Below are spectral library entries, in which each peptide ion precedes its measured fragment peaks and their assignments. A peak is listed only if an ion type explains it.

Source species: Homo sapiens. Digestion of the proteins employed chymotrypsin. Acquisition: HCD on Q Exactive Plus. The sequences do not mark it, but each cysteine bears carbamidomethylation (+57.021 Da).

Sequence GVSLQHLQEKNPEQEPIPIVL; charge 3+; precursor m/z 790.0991
227.102 : 44 = int. PE
231.170 : 472 = y2
310.212 : 226 = int. PIV
339.202 : 48 = b4-H2O
355.161 : 88 = int. PEQ
441.306 : 257 = y4
484.203 : 112 = int. PEQE
622.331 : 65 = b6
694.339 : 62 = int. PEQEPI
735.415 : 92 = b7
786.390 : 54 = b14-NH3 2+
794.905 : 101 = b14 2+
850.420 : 68 = b15-H2O 2+
850.916 : 101 = b15-NH3 2+
859.426 : 504 = b15 2+
863.473 : 100 = b8
907.954 : 204 = b16 2+
955.491 : 122 = b17-H2O 2+
955.987 : 180 = b17-NH3 2+
964.494 : 1000 = b17 2+
992.514 : 107 = b9
1013.023 : 98 = b18 2+
1061.054 : 55 = b19-NH3 2+
1069.566 : 241 = b19 2+
1120.614 : 44 = b10
1234.650 : 82 = b11
1717.848 : 45 = b15
Certainty: 99%